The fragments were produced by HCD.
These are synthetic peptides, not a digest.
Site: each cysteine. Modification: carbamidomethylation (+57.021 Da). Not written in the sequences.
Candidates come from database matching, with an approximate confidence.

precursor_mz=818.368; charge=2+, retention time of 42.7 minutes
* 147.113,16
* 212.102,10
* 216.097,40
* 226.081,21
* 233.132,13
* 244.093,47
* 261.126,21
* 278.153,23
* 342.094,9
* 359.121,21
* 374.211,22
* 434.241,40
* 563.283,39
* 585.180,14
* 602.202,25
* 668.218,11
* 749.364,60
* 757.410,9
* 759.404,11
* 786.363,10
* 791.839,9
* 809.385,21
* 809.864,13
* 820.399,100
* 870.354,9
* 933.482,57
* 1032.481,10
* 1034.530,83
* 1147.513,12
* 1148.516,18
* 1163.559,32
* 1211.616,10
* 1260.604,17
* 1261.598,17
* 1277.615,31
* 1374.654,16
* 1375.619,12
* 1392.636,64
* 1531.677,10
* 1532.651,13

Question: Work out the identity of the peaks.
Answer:
147.113 y1
278.153 y2
434.241 y4
563.283 y5
749.364 y6
820.399 y7
933.482 y8
1034.530 y9
1163.559 y10
1277.615 y11
1392.636 y12
244.093 b2
359.121 b3
602.202 b5
261.126 y2-NH3
1375.619 y12-NH3
226.081 b2-H2O
342.094 b3-NH3
585.180 b5-NH3
870.354 b8-NH3
216.097 a2

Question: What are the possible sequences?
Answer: NEDNETLAWEGVMK
Match probability: 99%